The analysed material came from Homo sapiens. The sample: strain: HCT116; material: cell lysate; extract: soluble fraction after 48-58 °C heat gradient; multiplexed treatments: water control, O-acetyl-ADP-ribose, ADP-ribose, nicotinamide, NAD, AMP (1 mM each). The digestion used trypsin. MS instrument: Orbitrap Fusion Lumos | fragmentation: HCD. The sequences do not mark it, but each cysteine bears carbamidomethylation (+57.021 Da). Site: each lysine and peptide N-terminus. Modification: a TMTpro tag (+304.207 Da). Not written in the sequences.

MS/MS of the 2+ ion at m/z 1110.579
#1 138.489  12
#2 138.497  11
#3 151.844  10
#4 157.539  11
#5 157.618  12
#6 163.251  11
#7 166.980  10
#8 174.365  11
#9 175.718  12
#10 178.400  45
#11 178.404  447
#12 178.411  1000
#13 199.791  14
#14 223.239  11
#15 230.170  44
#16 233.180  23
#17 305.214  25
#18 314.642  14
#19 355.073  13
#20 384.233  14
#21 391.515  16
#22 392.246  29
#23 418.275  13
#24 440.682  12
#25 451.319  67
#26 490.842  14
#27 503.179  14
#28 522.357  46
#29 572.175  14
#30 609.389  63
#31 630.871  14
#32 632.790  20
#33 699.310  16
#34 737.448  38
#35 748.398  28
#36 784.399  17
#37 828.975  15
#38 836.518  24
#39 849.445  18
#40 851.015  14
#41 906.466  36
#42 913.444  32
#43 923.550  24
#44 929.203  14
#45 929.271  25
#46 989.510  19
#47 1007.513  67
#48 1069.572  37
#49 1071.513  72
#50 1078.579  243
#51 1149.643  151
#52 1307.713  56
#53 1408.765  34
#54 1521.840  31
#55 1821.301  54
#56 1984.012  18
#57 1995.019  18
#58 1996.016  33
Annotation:
* 451.319 = y1 +K
* 522.357 = y2 +A
* 609.389 = y3 +S
* 737.448 = y4 +Q
* 836.518 = y5 +V
* 923.550 = y6 +S
* 1149.643 = y8 +PE
* 1307.713 = y10 +GT
* 1408.765 = y11 +T
* 1521.840 = y12 +L
* 392.246 = b1 +S
* 699.310 = b3 +CM[Oxidation]
* 913.444 = b5 +LT
* 1071.513 = b7 +GT
* 748.398 = b4-CH4SO
* 849.445 = b5-CH4SO
* 906.466 = b6-CH4SO
* 1007.513 = b7-CH4SO
* 1078.579 = precursor-CH4SO(2+)
* 305.214 = intact tag
ID: SCM[Oxidation]LTGTPESVQSAK - almost certain
Elemental formula: C80[13C]14H160N20[15N]4O32S2 | Backbone bonds with an ion: 11 of 14 | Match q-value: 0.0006 | From protein: Far upstream element-binding protein 1 (FUBP1, Q96AE4) | Species: Homo sapiens | Residues whose order the peaks leave open: C2-M3, G6-T7, P8-E9